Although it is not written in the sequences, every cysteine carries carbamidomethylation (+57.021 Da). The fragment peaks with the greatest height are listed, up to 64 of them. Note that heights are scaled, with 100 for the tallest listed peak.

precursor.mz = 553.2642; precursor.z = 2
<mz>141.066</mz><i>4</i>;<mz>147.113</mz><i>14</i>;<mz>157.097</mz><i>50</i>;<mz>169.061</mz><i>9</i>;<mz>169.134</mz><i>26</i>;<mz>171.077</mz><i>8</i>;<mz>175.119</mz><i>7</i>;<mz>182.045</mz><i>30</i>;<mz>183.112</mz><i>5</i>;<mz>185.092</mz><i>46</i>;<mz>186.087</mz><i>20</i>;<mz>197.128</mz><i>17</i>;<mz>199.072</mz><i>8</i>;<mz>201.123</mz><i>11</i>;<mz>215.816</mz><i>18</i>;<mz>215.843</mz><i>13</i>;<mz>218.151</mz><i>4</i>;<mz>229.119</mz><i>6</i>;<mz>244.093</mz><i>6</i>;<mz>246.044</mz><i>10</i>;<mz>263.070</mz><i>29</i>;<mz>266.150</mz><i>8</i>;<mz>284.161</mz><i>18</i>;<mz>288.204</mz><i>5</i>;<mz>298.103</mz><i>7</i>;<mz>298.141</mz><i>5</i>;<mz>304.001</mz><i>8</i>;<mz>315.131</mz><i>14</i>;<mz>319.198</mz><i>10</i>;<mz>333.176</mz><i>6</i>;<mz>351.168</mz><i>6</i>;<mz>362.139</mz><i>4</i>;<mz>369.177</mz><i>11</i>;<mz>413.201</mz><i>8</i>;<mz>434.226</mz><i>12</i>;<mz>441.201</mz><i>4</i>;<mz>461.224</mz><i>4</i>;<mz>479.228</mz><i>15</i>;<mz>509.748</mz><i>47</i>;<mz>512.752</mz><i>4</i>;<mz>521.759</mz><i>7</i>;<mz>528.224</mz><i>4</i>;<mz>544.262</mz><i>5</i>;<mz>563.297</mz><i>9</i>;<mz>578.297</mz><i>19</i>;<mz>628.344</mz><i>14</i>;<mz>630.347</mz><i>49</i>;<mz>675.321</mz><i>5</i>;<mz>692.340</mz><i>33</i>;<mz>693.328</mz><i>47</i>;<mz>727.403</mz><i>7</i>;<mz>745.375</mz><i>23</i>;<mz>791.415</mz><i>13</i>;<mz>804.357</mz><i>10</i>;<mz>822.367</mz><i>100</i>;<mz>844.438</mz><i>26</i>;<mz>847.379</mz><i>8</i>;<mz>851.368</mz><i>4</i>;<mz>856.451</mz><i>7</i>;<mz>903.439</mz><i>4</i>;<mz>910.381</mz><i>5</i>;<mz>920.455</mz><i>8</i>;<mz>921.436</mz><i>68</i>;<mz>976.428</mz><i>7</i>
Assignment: SPVEDVCTAK
Conf.: near certain
Chemical formula: C45H76N12O18S
Share of listed intensity explained: 53%
Backbone bonds with an ion: 9 of 9
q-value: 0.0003
Source protein: Antithrombin-III (SERPINC1, P41361)
Precursor neutral mass: 1104.514 Da
Residues whose order the peaks leave open: none
Peak identities: {"y_1": 147.11, "a_2": 157.10, "internal-PV-CO": 169.13, "b_2": 185.09, "internal-PV": 197.13, "y_2-NH3": 201.12, "y_2": 218.15, "internal-VE": 229.12, "b_3-H2O": 266.15, "b_3": 284.16, "y_3": 319.20, "b_4": 413.20, "internal-PVED": 441.20, "y_8^2": 461.22, "y_4": 479.23, "y_9^2": 509.75, "p-H2O^2": 544.26, "y_5": 578.30, "y_6": 693.33, "y_7-H2O": 804.36, "y_7": 822.37, "y_8": 921.44}

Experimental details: The sample under study is from Bos taurus. Sample conditions: material: testes parenchyma. Protease used: trypsin. Fragmentation: HCD; instrument: Q Exactive.